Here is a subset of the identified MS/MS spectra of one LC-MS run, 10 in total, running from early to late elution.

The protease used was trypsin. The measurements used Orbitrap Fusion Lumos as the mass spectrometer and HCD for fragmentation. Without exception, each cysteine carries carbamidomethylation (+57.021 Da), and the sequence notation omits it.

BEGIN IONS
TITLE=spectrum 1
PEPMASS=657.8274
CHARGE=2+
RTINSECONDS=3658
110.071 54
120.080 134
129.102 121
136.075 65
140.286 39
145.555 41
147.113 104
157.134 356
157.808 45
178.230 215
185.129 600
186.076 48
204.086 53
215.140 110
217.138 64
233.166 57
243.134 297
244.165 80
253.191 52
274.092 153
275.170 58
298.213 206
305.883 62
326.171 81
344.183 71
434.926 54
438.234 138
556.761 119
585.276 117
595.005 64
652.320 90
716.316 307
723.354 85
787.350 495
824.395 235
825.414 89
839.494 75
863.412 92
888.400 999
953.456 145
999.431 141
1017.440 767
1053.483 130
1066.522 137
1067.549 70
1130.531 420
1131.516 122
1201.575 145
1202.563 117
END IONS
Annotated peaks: y1 at 147.113, y3 at 275.170, y4 at 438.234, y5 at 585.276, y6 at 716.316, y7 at 787.350, y8 at 888.400, y9 at 1017.440, y10 at 1130.531, y11 at 1201.575, b2 at 185.129, b3 at 298.213, y1-H2O at 129.102, y7-CH4SO at 723.354, y8-CH4SO at 824.395, y9-H2O at 999.431, y10-CH4SO at 1066.522, y10-H2O++ at 556.761, a2 at 157.134, int. LE-CO at 215.140, int. LE at 243.134, int. LET-H2O at 326.171, int. LET at 344.183, Y immonium at 136.075
Plausible peptides:
1. LALETAMM[Oxidation]YGAK (confidence 90%)
2. LALETAM[Oxidation]MYGAK (confidence 5%)
Too few site-determining ions to place the modification firmly.
Calculated mass: 1313.6359 Da
Intensity explained: 74%

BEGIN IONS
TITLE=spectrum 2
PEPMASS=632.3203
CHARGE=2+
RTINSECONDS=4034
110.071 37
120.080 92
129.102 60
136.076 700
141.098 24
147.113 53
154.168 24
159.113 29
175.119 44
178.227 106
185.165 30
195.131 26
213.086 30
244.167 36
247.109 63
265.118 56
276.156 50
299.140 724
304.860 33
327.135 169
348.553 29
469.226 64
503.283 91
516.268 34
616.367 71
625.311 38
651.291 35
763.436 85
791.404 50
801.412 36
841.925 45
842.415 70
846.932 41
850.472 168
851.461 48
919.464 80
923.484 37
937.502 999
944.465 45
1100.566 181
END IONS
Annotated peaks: y1 at 147.113, y2 at 276.156, y4 at 503.283, y5 at 616.367, y6 at 763.436, y7 at 850.472, y8 at 937.502, y9 at 1100.566, b2 at 327.135, y1-H2O at 129.102, a2 at 299.140, F immonium at 120.080, Y immonium at 136.076
Plausible peptides:
1. YYSSFINLEK (confidence 99%)
Calculated mass: 1262.6183 Da
Intensity explained: 74%

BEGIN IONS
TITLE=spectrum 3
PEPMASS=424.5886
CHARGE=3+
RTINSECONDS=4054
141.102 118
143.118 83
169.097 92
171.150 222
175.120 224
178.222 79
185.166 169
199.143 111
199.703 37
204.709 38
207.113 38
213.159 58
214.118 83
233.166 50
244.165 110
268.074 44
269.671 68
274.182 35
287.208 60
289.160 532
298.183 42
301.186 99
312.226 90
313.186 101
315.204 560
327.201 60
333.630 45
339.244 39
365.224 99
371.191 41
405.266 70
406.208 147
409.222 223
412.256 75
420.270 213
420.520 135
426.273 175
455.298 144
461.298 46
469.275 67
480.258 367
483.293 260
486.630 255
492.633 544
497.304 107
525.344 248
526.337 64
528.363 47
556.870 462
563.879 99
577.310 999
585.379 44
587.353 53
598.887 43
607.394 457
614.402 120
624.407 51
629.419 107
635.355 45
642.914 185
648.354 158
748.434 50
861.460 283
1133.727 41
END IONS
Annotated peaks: y1 at 175.120, y3 at 409.222, y4 at 480.258, y5 at 577.310, y5++ at 289.160, y6 at 648.354, y9 at 861.460, b2 at 199.143, b3 at 312.226, b6 at 525.344, b7 at 624.407, a2 at 171.150, int. VGG at 214.118, int. VGGV at 313.186
Plausible peptides:
1. VVLVGGVAPASFR (confidence 99%)
Calculated mass: 1270.7398 Da
Intensity explained: 38%

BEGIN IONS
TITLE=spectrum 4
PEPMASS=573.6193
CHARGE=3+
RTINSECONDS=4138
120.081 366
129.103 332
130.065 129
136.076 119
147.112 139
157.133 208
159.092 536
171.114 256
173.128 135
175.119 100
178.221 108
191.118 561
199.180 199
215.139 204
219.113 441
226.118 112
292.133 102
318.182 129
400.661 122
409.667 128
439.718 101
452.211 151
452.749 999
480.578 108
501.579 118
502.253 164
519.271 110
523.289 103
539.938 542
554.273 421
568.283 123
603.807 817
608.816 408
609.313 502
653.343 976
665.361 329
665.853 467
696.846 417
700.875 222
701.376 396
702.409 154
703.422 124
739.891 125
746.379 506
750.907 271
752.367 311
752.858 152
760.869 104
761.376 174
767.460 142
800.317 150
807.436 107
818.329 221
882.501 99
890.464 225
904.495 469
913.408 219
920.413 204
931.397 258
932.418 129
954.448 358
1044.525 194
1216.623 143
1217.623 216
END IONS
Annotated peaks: y1 at 175.119, y5 at 653.343, y8 at 954.448, y11++ at 696.846, y12++ at 760.869, y13+++ at 539.938, y12-NH3++ at 752.367, a2 at 171.114, F immonium at 120.081, Y immonium at 136.076, y12++ isotope at 761.376
Plausible peptides:
1. TPQYFKPGM[Oxidation]PFSFR (confidence 90%)
Calculated mass: 1717.8286 Da
Intensity explained: 22%

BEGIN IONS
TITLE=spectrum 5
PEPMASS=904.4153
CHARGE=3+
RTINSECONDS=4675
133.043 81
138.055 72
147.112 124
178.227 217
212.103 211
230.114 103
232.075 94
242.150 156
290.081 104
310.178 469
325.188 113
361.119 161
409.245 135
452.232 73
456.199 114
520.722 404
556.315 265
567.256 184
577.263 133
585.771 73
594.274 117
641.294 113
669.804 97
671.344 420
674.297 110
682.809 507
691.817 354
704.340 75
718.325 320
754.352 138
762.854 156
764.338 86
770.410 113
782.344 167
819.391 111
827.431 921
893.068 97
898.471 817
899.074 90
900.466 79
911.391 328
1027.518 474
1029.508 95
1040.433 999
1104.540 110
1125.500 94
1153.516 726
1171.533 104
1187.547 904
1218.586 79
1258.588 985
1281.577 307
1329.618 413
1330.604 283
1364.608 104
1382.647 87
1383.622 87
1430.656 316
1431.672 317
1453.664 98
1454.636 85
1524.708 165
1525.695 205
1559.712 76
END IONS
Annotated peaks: y1 at 147.112, y2 at 310.178, y3 at 409.245, y4 at 556.315, y5 at 671.344, y6 at 770.410, y7 at 827.431, y8 at 898.471, y9 at 1027.518, y10 at 1187.547, y10++ at 594.274, y11 at 1258.588, y12 at 1329.618, y13 at 1430.656, b5 at 567.256, b7 at 782.344, b8 at 911.391, b8++ at 456.199, b9 at 1040.433, b9++ at 520.722, b10 at 1153.516, b10++ at 577.263, b11 at 1281.577, b11++ at 641.294, b12++ at 691.817, b13 at 1453.664, b14 at 1524.708, b14++ at 762.854, y10-NH3++ at 585.771, b7-H2O at 764.338, b12-H2O at 1364.608, b12-H2O++ at 682.809, b13-H2O++ at 718.325, a7 at 754.352, int. QT-H2O at 212.103, int. QT at 230.114, int. AC at 232.075, int. LQ at 242.150, int. CE at 290.081, int. ACE at 361.119, C(cam) immonium at 133.043
Plausible peptides:
1. DSNHLSQEELQTAACEAGVDFVYK (confidence 99%)
Calculated mass: 2710.2181 Da
Intensity explained: 82%

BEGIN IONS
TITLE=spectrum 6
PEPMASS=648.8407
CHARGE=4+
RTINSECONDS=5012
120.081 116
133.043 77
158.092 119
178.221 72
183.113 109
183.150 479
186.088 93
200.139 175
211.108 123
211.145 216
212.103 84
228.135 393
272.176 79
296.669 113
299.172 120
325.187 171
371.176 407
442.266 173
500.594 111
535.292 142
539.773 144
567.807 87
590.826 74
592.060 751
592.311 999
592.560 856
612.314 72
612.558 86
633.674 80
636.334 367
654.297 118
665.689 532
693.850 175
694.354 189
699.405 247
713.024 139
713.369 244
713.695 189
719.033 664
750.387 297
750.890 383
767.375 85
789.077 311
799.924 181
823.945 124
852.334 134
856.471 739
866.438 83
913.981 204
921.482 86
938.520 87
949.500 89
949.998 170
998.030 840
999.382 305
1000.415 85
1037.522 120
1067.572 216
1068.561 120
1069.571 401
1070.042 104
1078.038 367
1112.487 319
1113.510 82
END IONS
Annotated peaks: y4++ at 296.669, y9++ at 567.807, y10++ at 636.334, y11++ at 693.850, y12++ at 750.387, y12+++ at 500.594, y13++ at 799.924, y14++ at 856.471, y15++ at 913.981, y16++ at 949.500, y17++ at 998.030, y17+++ at 665.689, y18++ at 1078.038, y18+++ at 719.033, y20+++ at 789.077, y20++++ at 592.060, b2 at 228.135, b3 at 325.187, y1-NH3 at 158.092, b2-NH3 at 211.108, a2 at 200.139, int. PI-CO at 183.150, int. PI at 211.145, int. NP at 212.103, int. PIC at 371.176, int. PICPAD at 654.297, F immonium at 120.081, C(cam) immonium at 133.043, y20++++ isotope at 592.311, y20++++ 2nd isotope at 592.560, y11++ isotope at 694.354, y12++ isotope at 750.890, y16++ isotope at 949.998
Plausible peptides:
1. INPICPADLVIDHSIQVDFNRR (confidence 99%)
Calculated mass: 2591.3278 Da
Intensity explained: 71%

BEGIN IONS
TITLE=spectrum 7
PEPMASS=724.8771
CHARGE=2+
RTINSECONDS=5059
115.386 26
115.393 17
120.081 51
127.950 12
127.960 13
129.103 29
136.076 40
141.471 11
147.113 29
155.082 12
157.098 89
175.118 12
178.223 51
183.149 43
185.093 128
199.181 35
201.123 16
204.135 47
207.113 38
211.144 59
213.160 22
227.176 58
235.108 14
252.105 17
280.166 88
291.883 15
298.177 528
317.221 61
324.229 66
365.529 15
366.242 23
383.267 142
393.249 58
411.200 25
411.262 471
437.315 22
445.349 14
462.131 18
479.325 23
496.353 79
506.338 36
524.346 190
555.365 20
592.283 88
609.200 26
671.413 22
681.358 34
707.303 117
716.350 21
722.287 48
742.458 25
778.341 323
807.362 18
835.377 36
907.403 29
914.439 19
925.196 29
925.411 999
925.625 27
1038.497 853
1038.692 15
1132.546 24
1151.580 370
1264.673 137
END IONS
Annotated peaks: y1 at 147.113, y2 at 204.135, y3 at 317.221, y5 at 592.283, y6 at 707.303, y7 at 778.341, y8 at 925.411, y9 at 1038.497, y10 at 1151.580, y11 at 1264.673, y12++ at 681.358, b2 at 185.093, b3 at 298.177, b4 at 411.262, b5 at 524.346, b6 at 671.413, b7 at 742.458, b10 at 1132.546, y1-H2O at 129.103, y8-H2O at 907.403, b3-H2O at 280.166, b4-H2O at 393.249, b5-H2O at 506.338, a2 at 157.098, a4 at 383.267, a5 at 496.353, int. PL-CO at 183.149, int. LL-CO at 199.181, int. PL at 211.144, int. LL at 227.176, int. PLL at 324.229, int. PLLI at 437.315, int. ADCD at 462.131, F immonium at 120.081
Plausible peptides:
1. SPLLIFADCDLGK (confidence 99%)
Calculated mass: 1447.7381 Da
Intensity explained: 89%

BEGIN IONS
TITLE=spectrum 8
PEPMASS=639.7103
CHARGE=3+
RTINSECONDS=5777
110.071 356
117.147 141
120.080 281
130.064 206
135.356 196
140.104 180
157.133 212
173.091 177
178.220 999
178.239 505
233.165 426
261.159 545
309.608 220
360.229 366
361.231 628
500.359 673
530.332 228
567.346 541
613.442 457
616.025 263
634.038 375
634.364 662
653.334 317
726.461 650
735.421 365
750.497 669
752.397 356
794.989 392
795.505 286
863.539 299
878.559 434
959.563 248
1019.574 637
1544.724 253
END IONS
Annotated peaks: y4 at 500.359, y5 at 613.442, y6 at 750.497, y7 at 878.559, y12++ at 726.461, y13++ at 794.989, y13+++ at 530.332, y15+++ at 616.025, a2 at 173.091, p-NH3+++ at 634.038, H immonium at 110.071, F immonium at 120.080
Plausible peptides:
1. AEQHFLSILQHLLLVR (confidence 90%)
Calculated mass: 1916.0996 Da
Intensity explained: 37%

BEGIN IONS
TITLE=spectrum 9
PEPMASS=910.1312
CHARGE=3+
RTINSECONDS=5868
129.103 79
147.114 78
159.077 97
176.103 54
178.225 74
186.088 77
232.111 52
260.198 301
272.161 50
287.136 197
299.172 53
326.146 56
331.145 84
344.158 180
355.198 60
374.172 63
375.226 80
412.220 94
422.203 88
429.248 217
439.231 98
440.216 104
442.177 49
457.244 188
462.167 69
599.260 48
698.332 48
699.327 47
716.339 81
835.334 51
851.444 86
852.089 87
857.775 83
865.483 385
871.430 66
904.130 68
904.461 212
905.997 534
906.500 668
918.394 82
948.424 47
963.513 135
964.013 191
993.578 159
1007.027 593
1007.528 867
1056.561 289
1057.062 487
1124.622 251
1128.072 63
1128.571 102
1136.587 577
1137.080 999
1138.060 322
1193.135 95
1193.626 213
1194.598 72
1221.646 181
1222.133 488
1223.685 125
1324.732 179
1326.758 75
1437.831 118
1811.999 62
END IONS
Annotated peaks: y1 at 147.114, y2 at 260.198, y3 at 375.226, y7 at 865.483, y8 at 993.578, y9 at 1124.622, y10 at 1223.685, y11 at 1324.732, y12 at 1437.831, y15++ at 905.997, y16++ at 963.513, y17++ at 1007.027, y18++ at 1056.561, y19++ at 1136.587, y20++ at 1193.135, y21++ at 1221.646, b2 at 159.077, b3 at 287.136, b4 at 344.158, b5 at 457.244, b7 at 716.339, b9 at 918.394, y1-H2O at 129.103, y19-NH3++ at 1128.072, b4-H2O at 326.146, b5-H2O at 439.231, b5-NH3 at 440.216, b6-H2O at 599.260, b7-H2O at 698.332, b7-NH3 at 699.327, a5 at 429.248, p-H2O+++ at 904.130, p-NH3+++ at 904.461, int. GQ at 186.088, int. QGL at 299.172, int. GLC at 331.145, int. PFE at 374.172, int. CVSD at 462.167, y15++ isotope at 906.500, y16++ isotope at 964.013, y17++ isotope at 1007.528, y18++ isotope at 1057.062, y19-NH3++ isotope at 1128.571, y19++ isotope at 1137.080, y20++ isotope at 1193.626
Plausible peptides:
1. TGQGLCVSDPFELTVMKPFFVDLK (confidence 99%)
Calculated mass: 2727.3652 Da
Intensity explained: 83%

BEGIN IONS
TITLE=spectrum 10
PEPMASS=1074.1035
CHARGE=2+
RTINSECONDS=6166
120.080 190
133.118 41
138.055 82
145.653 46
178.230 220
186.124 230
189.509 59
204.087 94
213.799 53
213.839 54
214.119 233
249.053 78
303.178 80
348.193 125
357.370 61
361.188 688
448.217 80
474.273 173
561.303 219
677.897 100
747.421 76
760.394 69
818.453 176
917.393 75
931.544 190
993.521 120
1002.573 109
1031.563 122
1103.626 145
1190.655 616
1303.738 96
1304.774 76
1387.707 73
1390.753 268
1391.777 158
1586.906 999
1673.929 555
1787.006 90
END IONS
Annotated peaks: y3 at 303.178, y7 at 747.421, y8 at 818.453, y9 at 931.544, y10 at 1002.573, y11 at 1103.626, y12 at 1190.655, y13 at 1303.738, y14 at 1390.753, y16 at 1586.906, y17 at 1673.929, y18 at 1787.006, b2 at 214.119, b3 at 361.188, b4 at 474.273, b5 at 561.303, a2 at 186.124, int. FIS at 348.193, F immonium at 120.080
Plausible peptides:
1. NVFISPVSISTALAMLSLGAR (confidence 99%)
Calculated mass: 2146.1820 Da
Intensity explained: 76%